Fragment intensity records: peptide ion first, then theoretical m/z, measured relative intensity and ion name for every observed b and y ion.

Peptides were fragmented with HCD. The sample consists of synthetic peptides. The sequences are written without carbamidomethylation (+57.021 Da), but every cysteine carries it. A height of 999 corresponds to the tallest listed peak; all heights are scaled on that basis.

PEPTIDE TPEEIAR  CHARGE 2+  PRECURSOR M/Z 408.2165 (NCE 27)
-----
1) 175.119[93] <y1>
2) 199.108[108] <b2>
3) 246.156[67] <y2>
4) 328.150[26] <b3>
5) 357.693[999] <y6 2+>
6) 359.240[79] <y3>
7) 488.283[217] <y4>
8) 617.325[340] <y5>
9) 714.378[151] <y6>
-----

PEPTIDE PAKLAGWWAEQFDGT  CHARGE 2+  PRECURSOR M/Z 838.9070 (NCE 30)
-----
1) 120.066[133] <y1>
2) 169.097[230] <b2>
3) 177.087[216] <y2>
4) 292.114[87] <y3>
5) 297.192[703] <b3>
6) 410.276[479] <b4>
7) 439.182[307] <y4>
8) 455.750[66] <b8 2+>
9) 481.313[598] <b5>
10) 491.269[117] <b9 2+>
11) 538.335[291] <b6>
12) 555.790[191] <b10 2+>
13) 567.241[253] <y5>
14) 619.819[371] <b11 2+>
15) 693.354[84] <b12 2+>
16) 696.284[86] <y6>
17) 724.414[999] <b7>
18) 750.867[373] <b13 2+>
19) 767.321[61] <y7>
20) 779.378[43] <b14 2+>
21) 910.493[560] <b8>
22) 981.531[426] <b9>
23) 1110.573[467] <b10>
24) 1139.479[18] <y9>
25) 1196.501[13] <y10>
26) 1238.632[374] <b11>
27) 1267.538[15] <y11>
28) 1385.700[105] <b12>
29) 1500.727[51] <b13>
30) 1508.717[31] <y13>
31) 1579.754[18] <y14>
-----

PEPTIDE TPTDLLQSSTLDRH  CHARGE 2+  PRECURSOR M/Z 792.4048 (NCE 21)
-----
1) 156.077[452] <y1>
2) 199.108[99] <b2>
3) 300.155[89] <b3>
4) 312.178[606] <y2>
5) 415.182[411] <b4>
6) 427.205[374] <y3>
7) 528.266[515] <b5>
8) 540.289[211] <y4>
9) 585.317[181] <y10 2+>
10) 641.337[809] <y5>
11) 641.350[809] <b6>
12) 642.831[154] <y11 2+>
13) 693.355[979] <y12 2+>
14) 714.870[342] <b13 2+>
15) 728.369[444] <y6>
16) 741.881[474] <y13 2+>
17) 769.409[626] <b7>
18) 815.401[925] <y7>
19) 856.441[137] <b8>
20) 943.459[999] <y8>
21) 943.473[999] <b9>
22) 1044.521[66] <b10>
23) 1056.543[635] <y9>
24) 1169.627[350] <y10>
25) 1272.632[325] <b12>
26) 1284.654[96] <y11>
27) 1385.702[119] <y12>
28) 1428.733[485] <b13>
-----

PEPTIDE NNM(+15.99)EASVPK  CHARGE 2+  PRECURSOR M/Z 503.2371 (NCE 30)
-----
1) 147.113[218] <y1>
2) 229.093[126] <b2>
3) 244.166[999] <y2>
4) 343.234[35] <y3>
5) 389.194[41] <y7 2+>
6) 430.266[30] <y4>
7) 446.216[94] <y8 2+>
8) 501.303[188] <y5>
9) 630.346[192] <y6>
10) 777.381[155] <y7>
-----

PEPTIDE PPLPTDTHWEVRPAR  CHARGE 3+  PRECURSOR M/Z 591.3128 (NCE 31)
-----
1) 175.119[49] <y1>
2) 195.113[43] <b2>
3) 299.693[85] <y5 2+>
4) 308.197[112] <b3>
5) 343.209[19] <y3>
6) 457.254[11] <y7 2+>
7) 525.783[15] <y8 2+>
8) 576.307[244] <y9 2+>
9) 598.378[22] <y5>
10) 621.324[51] <b6>
11) 633.821[35] <y10 2+>
12) 684.344[79] <y11 2+>
13) 715.365[10] <b12 2+>
14) 727.421[8] <y6>
15) 732.871[999] <y12 2+>
16) 789.413[188] <y13 2+>
17) 799.410[19] <b14 2+>
18) 837.939[385] <y14 2+>
19) 859.431[7] <b8>
20) 913.500[7] <y7>
21) 1174.553[16] <b10>
-----

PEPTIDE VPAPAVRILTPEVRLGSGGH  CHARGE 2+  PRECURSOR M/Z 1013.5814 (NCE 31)
-----
1) 156.077[323] <y1>
2) 197.128[110] <b2>
3) 213.098[57] <y2>
4) 268.166[144] <b3>
5) 270.120[83] <y3>
6) 357.152[32] <y4>
7) 414.173[101] <y5>
8) 436.255[65] <b5>
9) 527.257[135] <y6>
10) 535.324[51] <b6>
11) 683.358[48] <y7>
12) 691.425[170] <b7>
13) 750.456[211] <b14 2+>
14) 782.427[999] <y8>
15) 804.509[42] <b8>
16) 880.002[115] <y17 2+>
17) 907.536[93] <b18 2+>
18) 915.521[109] <y18 2+>
19) 917.593[87] <b9>
20) 936.047[254] <b19 2+>
21) 964.047[41] <y19 2+>
22) 1008.522[335] <y10>
23) 1018.641[147] <b10>
24) 1109.570[139] <y11>
25) 1222.654[133] <y12>
26) 1244.736[585] <b12>
27) 1335.738[143] <y13>
-----

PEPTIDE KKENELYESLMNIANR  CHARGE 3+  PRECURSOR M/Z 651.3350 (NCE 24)
-----
1) 129.102[163] <b2 2+>
2) 175.119[115] <y1>
3) 289.162[111] <y2>
4) 294.167[27] <y5 2+>
5) 359.687[159] <y6 2+>
6) 360.199[510] <y3>
7) 371.708[45] <b6 2+>
8) 416.229[69] <y7 2+>
9) 453.240[83] <b7 2+>
10) 459.745[57] <y8 2+>
11) 473.283[268] <y4>
12) 500.283[25] <b4>
13) 517.761[237] <b8 2+>
14) 561.277[334] <b9 2+>
15) 587.326[946] <y5>
16) 605.798[27] <y10 2+>
17) 617.819[569] <b10 2+>
18) 629.325[75] <b5>
19) 683.340[313] <b11 2+>
20) 718.366[999] <y6>
21) 740.361[213] <b12 2+>
22) 742.409[134] <b6>
23) 796.903[221] <b13 2+>
24) 831.451[150] <y7>
25) 832.422[133] <b14 2+>
26) 905.473[106] <b7>
27) 918.483[320] <y8>
28) 1034.515[80] <b8>
29) 1047.525[90] <y9>
30) 1121.547[78] <b9>
31) 1210.589[40] <y10>
32) 1234.631[44] <b10>
-----

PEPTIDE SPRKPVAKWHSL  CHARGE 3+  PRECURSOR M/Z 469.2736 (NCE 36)
-----
1) 110.071[394] <imm(H)>
2) 132.102[295] <y1>
3) 185.092[187] <b2>
4) 219.134[446] <y2>
5) 283.674[345] <b5 2+>
6) 341.193[178] <b3>
7) 356.193[248] <y3>
8) 432.774[164] <b8 2+>
9) 469.288[999] <b4>
10) 542.272[126] <y4>
11) 594.343[376] <b10 2+>
12) 665.409[208] <b6>
13) 741.404[254] <y6>
-----

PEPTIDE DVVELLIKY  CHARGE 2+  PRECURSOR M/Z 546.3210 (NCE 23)
-----
1) 182.081[999] <y1>
2) 215.103[291] <b2>
3) 310.176[165] <y2>
4) 423.260[80] <y3>
5) 439.273[146] <y7 2+>
6) 455.784[91] <b8 2+>
7) 556.298[80] <b5>
8) 669.382[225] <b6>
9) 778.471[254] <y6>
10) 782.466[300] <b7>
11) 877.539[413] <y7>
-----

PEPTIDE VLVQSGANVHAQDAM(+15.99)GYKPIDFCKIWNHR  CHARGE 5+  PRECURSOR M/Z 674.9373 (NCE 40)
-----
1) 175.119[873] <y1>
2) 213.160[999] <b2>
3) 312.178[770] <y2>
4) 312.228[54] <b3>
5) 426.221[213] <y3>
6) 507.259[47] <y7 2+>
7) 580.793[67] <y8 2+>
8) 612.300[715] <y4>
9) 638.306[74] <y9 2+>
10) 725.384[420] <y5>
11) 743.375[194] <y11 2+>
12) 807.422[107] <y12 2+>
13) 853.479[185] <y6>
14) 917.464[64] <y14 2+>
15) 1013.510[100] <y7>
16) 1053.506[61] <y27 3+>
17) 1160.578[159] <y8>
18) 1275.605[118] <y9>
19) 1388.689[52] <y10>
20) 1485.742[231] <y11>
-----

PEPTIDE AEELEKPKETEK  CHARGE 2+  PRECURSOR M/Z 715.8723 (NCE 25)
-----
1) 147.113[193] <y1>
2) 201.087[344] <b2>
3) 276.155[101] <y2>
4) 330.130[482] <b3>
5) 377.203[268] <y3>
6) 443.214[273] <b4>
7) 506.246[106] <y4>
8) 551.311[392] <y9 2+>
9) 572.256[452] <b5>
10) 615.832[999] <y10 2+>
11) 642.820[187] <b11 2+>
12) 680.354[103] <y11 2+>
13) 700.351[86] <b6>
14) 731.393[882] <y6>
15) 859.488[563] <y7>
16) 988.531[351] <y8>
17) 1054.542[158] <b9>
18) 1101.615[99] <y9>
19) 1284.632[331] <b11>
-----

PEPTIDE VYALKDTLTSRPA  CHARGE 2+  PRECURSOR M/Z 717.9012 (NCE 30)
-----
1) 187.108[131] <y2>
2) 263.139[489] <b2>
3) 334.176[999] <b3>
4) 343.209[43] <y3>
5) 430.241[108] <y4>
6) 447.260[124] <b4>
7) 494.775[289] <y9 2+>
8) 531.289[211] <y5>
9) 551.317[274] <y10 2+>
10) 586.835[524] <y11 2+>
11) 624.851[271] <b11 2+>
12) 644.373[146] <y6>
13) 668.367[432] <y12 2+>
14) 673.377[30] <b12 2+>
15) 690.382[103] <b6>
16) 745.420[327] <y7>
17) 791.430[37] <b7>
18) 860.447[862] <y8>
19) 904.514[33] <b8>
20) 988.542[587] <y9>
21) 1005.562[23] <b9>
22) 1101.626[222] <y10>
23) 1172.663[249] <y11>
24) 1248.695[38] <b11>
-----

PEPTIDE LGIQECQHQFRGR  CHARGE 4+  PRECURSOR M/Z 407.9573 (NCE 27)
-----
1) 130.085[39] <y3 3+>
2) 171.113[130] <b2>
3) 175.119[32] <y1>
4) 232.140[7] <y2>
5) 268.159[13] <y4 2+>
6) 284.197[9] <b3>
7) 332.188[44] <y5 2+>
8) 363.510[26] <y8 3+>
9) 400.717[94] <y6 2+>
10) 406.525[20] <y9 3+>
11) 449.211[149] <y10 3+>
12) 464.747[73] <y7 2+>
13) 486.905[101] <y11 3+>
14) 505.913[303] <y12 3+>
15) 544.762[283] <y8 2+>
16) 609.283[643] <y9 2+>
17) 673.313[999] <y10 2+>
-----